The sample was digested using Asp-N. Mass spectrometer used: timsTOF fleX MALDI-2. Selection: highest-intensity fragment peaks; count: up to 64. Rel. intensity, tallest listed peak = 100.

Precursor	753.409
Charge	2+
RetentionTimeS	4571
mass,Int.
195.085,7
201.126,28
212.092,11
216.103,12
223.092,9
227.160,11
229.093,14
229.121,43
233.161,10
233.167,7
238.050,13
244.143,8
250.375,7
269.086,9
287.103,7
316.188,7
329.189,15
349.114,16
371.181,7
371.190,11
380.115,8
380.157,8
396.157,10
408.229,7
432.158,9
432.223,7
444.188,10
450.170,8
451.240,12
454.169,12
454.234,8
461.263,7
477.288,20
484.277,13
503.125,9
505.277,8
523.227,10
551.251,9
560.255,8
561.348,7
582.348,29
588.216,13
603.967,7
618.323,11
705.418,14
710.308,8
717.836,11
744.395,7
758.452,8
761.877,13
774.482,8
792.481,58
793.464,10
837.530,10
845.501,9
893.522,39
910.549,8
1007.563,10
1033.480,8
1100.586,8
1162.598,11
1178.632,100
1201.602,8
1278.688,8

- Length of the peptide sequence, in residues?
  Its length is 13 residues.

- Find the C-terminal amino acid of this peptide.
  R (arginine).

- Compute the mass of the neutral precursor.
  1504.803 Da, i.e. (m/z − 1.00728) × 2.

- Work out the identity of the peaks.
  582.35 = y4, 792.48 = y6, 893.52 = y7, 1007.56 = y8, 1178.63 = y10, 229.12 = b2, 1201.60 = b11-NH3, 201.13 = a2, 744.40 = p-H2O++, 408.23 = internal IFF

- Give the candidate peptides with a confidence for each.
  DLVGNNTPIFFIR
Estimated probability: 99%